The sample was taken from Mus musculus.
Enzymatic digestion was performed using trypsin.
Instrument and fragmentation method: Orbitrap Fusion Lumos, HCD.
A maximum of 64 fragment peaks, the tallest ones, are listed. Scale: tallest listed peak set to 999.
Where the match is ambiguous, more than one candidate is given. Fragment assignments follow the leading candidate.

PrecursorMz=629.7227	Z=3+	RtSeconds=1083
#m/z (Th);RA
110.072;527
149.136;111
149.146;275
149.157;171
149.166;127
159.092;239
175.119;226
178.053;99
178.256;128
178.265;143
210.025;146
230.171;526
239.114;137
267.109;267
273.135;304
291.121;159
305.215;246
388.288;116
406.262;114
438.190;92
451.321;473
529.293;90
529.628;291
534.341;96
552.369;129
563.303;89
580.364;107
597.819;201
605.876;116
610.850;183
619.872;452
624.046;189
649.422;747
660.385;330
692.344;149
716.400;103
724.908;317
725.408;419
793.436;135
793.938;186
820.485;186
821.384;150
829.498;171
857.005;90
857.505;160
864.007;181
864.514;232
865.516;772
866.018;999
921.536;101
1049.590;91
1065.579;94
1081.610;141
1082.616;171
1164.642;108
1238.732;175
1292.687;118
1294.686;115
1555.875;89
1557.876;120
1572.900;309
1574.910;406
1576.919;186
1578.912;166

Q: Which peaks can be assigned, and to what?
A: y1 = 451.321 | y2 = 552.369 | y3 = 649.422 | y5 = 820.485 | y6 = 921.536 | y7 = 1049.590 | b1 = 406.262 | b4^2+ = 534.341 | b6 = 1238.732 | b6^2+ = 619.872 | precursor-NH3^3+ = 624.046 | whole tag = 305.215

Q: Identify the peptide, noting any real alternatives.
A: [TMTpro]-TK[TMTpro]QTGNPTK[TMTpro]
P(correct): 0.99

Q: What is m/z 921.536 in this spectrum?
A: At m/z 921.536: y6, corresponding to the last 6 residues (TGNPTK), charge 1+.

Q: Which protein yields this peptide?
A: Prenylcysteine oxidase 1 (Pcyox1, Q9CQF9), residues 283 to 291.

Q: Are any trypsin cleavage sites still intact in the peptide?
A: Yes: after K2 (1 in all).